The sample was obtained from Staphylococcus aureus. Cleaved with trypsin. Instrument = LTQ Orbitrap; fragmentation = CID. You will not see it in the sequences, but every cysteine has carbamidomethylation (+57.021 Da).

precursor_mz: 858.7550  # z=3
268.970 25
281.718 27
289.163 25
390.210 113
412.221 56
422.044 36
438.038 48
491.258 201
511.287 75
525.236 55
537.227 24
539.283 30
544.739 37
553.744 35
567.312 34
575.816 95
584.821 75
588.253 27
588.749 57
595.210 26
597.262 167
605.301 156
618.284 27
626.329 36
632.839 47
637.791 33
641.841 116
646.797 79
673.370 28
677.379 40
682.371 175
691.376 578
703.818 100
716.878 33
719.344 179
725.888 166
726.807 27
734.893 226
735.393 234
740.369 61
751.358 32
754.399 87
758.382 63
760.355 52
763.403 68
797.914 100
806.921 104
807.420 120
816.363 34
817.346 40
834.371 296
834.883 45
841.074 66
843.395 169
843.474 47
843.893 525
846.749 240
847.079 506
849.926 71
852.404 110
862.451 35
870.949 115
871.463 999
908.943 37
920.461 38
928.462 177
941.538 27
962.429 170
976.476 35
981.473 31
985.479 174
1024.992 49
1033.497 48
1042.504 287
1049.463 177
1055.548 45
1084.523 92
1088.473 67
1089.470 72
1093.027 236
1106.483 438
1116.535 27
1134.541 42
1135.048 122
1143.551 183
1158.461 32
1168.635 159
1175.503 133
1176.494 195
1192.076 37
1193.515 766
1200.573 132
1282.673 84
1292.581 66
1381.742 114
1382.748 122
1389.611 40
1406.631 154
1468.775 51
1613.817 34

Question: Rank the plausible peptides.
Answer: RPSSVSGSIPSINVSGSQDNNTTNR
Confidence: 99%

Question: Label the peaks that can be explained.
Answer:
m/z 289.163: y2
m/z 390.210: y3
m/z 412.221: internal PSIN
m/z 491.258: y4
m/z 511.287: internal PSINV
m/z 525.236: y9 2+
m/z 544.739: y10-H2O 2+
m/z 553.744: y10 2+
m/z 575.816: b12-H2O 2+
m/z 584.821: b12 2+
m/z 588.253: y11-H2O 2+
m/z 588.749: y11-NH3 2+
m/z 597.262: y11 2+
m/z 605.301: y5
m/z 632.839: b13-H2O 2+
m/z 637.791: y12-H2O 2+
m/z 641.841: b13 2+
m/z 646.797: y12 2+
m/z 682.371: b14-H2O 2+
m/z 691.376: b14 2+
m/z 703.818: y13 2+
m/z 719.344: y6
m/z 725.888: b15-H2O 2+
m/z 734.893: b15 2+
m/z 735.393: b15 2+ 13C
m/z 740.369: b8-H2O
m/z 751.358: y14-H2O 2+
m/z 754.399: b16-H2O 2+
m/z 758.382: b8
m/z 760.355: y14 2+
m/z 763.403: b16 2+
m/z 797.914: b17-H2O 2+
m/z 806.921: b17 2+
m/z 807.420: b17 2+ 13C
m/z 816.363: y7-H2O
m/z 817.346: y7-NH3
m/z 834.371: y7
m/z 843.395: y16-H2O 2+
m/z 843.474: a9
m/z 843.893: y16-NH3 2+
m/z 852.404: y16 2+
m/z 870.949: b18 2+
m/z 871.463: b9
m/z 908.943: y17 2+
m/z 928.462: b19 2+
m/z 962.429: y8
m/z 976.476: b20-H2O 2+
m/z 985.479: b20 2+
m/z 1033.497: b21-H2O 2+
m/z 1042.504: b21 2+
m/z 1049.463: y9
m/z 1055.548: b11
m/z 1084.523: b22-NH3 2+
m/z 1088.473: y10-H2O
m/z 1089.470: y10-H2O 13C
m/z 1093.027: b22 2+
m/z 1106.483: y10
m/z 1134.541: b23-H2O 2+
m/z 1135.048: b23-NH3 2+
m/z 1143.551: b23 2+
m/z 1168.635: b12
m/z 1175.503: y11-H2O
m/z 1176.494: y11-NH3
m/z 1193.515: y11
m/z 1200.573: b24 2+
m/z 1282.673: b13
m/z 1292.581: y12
m/z 1381.742: b14
m/z 1382.748: b14 13C
m/z 1389.611: y13-NH3
m/z 1406.631: y13
m/z 1468.775: b15

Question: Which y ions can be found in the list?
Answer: y2, y3, y4, y5, y6, y7, y8, y9, y10, y11, y12, y13, y14, y16 and y17.

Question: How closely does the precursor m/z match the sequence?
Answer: Calc. m/z 858.7549, error +0.1 ppm.

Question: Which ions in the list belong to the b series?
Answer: b8, b9, b11, b12, b13, b14, b15, b16, b17, b18, b19, b20, b21, b22, b23 and b24.